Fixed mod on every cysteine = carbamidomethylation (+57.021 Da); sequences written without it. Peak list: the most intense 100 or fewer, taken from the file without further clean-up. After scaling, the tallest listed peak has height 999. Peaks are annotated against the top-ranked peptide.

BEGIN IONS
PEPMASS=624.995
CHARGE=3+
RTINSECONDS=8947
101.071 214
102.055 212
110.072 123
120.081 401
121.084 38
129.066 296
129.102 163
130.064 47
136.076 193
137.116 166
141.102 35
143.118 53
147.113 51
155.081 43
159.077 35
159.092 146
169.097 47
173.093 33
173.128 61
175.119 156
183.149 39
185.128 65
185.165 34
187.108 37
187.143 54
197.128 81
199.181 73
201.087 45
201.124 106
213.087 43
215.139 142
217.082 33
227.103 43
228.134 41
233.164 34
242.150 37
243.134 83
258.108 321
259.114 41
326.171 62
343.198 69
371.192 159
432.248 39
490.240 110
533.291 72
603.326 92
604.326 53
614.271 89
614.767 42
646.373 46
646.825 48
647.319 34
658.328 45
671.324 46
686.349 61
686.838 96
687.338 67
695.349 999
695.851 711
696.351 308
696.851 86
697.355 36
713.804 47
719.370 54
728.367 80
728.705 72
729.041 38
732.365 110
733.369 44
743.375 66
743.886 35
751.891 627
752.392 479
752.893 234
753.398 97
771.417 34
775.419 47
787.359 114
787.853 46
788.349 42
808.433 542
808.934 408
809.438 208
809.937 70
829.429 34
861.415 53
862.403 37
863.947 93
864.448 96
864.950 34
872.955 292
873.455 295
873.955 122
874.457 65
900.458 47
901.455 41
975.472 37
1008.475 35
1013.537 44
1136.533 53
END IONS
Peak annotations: 175.119 is y1 +R | 490.240 is y3 +WE | 603.326 is y4 +I | 732.365 is y5 +E | 861.415 is y6 +E | 1008.475 is y7 +F | 1136.533 is y8 +Q | 646.825 is y9^2 +R | 695.349 is y10^2 +P | 751.891 is y11^2 +L | 808.433 is y12^2 +I | 872.955 is y13^2 +E | 129.066 is b2 +GA | 258.108 is b3 +E | 371.192 is b4 +I | 686.349 is y10-H2O^2 | 686.838 is y10-NH3^2 | 743.375 is y11-NH3^2 | 863.947 is y13-H2O^2 | 101.071 is a2 | 343.198 is a4 | 173.093 is int. AE-CO | 201.087 is int. AE | 215.139 is int. EI-CO | 243.134 is int. EI | 658.328 is int. PRQFE | 102.055 is E immonium | 120.081 is F immonium | 159.092 is W immonium | 121.084 is F immonium 13C | 259.114 is b3 13C | 604.326 is y4 13C | 687.338 is y10-NH3^2 13C | 695.851 is y10^2 13C | 696.351 is y10^2 13C2 | 696.851 is y10^2 13C3 | 733.369 is y5 13C | 752.392 is y11^2 13C | 752.893 is y11^2 13C2 | 753.398 is y11^2 13C3 | 808.934 is y12^2 13C | 809.438 is y12^2 13C2 | 809.937 is y12^2 13C3 | 864.448 is y13-H2O^2 13C | 864.950 is y13-H2O^2 13C2 | 873.455 is y13^2 13C | 873.955 is y13^2 13C2 | 874.457 is y13^2 13C3
Top hit: GAEILPRQFEEIWER
Conf.: confident
Close rivals: none
Calculated mass: 1871.9530 Da | From protein: Unconventional myosin-VI (MYO6, Q9UM54) | Location: 1250-1264 | Observed mass: 1871.963 Da

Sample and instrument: Sample source (organism): Homo sapiens. Conditions of this sample: material: prostate tissue, FFPE radical prostatectomy; extract: whole cell protein extract, FASP digest; method: super-SILAC spike-in, SAX fractionation, Q Exactive. The proteins had been digested by trypsin. Fragmentation by HCD.